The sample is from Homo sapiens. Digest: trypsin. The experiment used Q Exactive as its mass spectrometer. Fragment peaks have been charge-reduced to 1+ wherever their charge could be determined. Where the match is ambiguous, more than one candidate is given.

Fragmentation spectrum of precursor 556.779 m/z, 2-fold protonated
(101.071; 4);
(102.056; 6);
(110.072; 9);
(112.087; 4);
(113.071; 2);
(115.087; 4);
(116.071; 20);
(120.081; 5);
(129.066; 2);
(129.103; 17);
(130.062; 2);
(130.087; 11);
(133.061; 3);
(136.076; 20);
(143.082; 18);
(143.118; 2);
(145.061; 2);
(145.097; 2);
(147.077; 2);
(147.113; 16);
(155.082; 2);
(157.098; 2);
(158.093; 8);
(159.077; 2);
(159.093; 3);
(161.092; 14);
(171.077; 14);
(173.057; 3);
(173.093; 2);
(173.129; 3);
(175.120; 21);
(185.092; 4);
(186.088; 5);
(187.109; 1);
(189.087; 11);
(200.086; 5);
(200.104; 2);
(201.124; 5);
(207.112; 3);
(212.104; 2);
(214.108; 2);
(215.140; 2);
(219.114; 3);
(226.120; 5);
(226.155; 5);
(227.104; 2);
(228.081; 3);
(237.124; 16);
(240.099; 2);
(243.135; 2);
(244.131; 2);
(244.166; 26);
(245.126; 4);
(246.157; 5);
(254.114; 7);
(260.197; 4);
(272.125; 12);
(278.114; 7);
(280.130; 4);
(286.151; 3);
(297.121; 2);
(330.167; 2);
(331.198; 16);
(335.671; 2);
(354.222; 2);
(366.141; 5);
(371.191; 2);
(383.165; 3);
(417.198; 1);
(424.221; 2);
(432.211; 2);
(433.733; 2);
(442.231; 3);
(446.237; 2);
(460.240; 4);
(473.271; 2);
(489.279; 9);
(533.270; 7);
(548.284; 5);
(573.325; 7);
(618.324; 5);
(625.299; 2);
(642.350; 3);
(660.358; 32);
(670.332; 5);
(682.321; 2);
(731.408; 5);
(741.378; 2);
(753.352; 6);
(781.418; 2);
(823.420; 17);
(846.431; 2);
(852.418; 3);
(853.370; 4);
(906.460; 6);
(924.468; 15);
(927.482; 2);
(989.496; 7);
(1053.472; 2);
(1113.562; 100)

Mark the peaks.
147.113: y1, 244.166: y2, 331.198: y3, 460.240: y4, 573.325: y5, 660.358: y6, 823.420: y7, 924.468: y8, 189.087: b2, 129.103: y1-18, 130.087: y1-17, 226.155: y2-18, 442.231: y4-18, 642.350: y6-18, 906.460: y8-18, 171.077: b2-18, 272.125: b3-18, 161.092: a2, 330.167: internal-SLE, 417.198: internal-SLES, 102.056: immonium E, 136.076: immonium Y

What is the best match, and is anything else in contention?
{"STTYSLESPK": "99%"}

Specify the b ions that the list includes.
b2.

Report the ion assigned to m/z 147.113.
m/z 147.113 is identified as y1, representing the last residue (K), charge 1+.

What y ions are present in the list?
y1, y2, y3, y4, y5, y6, y7 and y8.

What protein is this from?
Sister chromatid cohesion protein PDS5 homolog B (PDS5B, Q9NTI5), residues 1080 to 1089.